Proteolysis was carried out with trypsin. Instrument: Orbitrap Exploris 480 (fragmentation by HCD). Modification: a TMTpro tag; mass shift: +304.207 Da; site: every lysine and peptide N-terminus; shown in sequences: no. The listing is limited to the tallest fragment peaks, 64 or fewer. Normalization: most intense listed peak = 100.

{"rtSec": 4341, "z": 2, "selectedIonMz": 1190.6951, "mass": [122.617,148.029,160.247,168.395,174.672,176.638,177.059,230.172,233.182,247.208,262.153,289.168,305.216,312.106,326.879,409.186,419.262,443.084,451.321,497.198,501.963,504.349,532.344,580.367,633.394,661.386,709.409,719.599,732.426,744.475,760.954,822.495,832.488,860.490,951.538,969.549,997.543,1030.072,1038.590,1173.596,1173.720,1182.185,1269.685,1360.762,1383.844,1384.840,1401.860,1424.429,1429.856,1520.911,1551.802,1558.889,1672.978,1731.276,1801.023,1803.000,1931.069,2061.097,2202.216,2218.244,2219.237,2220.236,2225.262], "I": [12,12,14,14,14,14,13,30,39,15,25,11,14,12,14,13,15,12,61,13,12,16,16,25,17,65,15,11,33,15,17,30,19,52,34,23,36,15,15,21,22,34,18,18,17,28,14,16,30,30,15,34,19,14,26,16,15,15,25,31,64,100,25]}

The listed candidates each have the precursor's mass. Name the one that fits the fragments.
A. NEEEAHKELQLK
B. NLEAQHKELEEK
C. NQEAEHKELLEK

It's B: NLEAQHKELEEK. b and y ions matched in the spectrum: 2 for A, 17 for B and 4 for C.

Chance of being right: 99%
Interpreted peaks:
  305.216 tag ion
  419.262 b1
  451.321 y1
  504.349 a2
  532.344 b2
  580.367 y2
  633.394 a3
  661.386 b3
  709.409 y3
  732.426 b4
  760.954 y7++
  822.495 y4
  832.488 a5
  860.490 b5
  951.538 y5
  969.549 a6
  997.543 b6
  1182.185 precursor-NH3++
  1383.844 y6
  1384.840 y6 13C
  1401.860 a7
  1429.856 b7
  1520.911 y7
  1558.889 b8
  1801.023 b10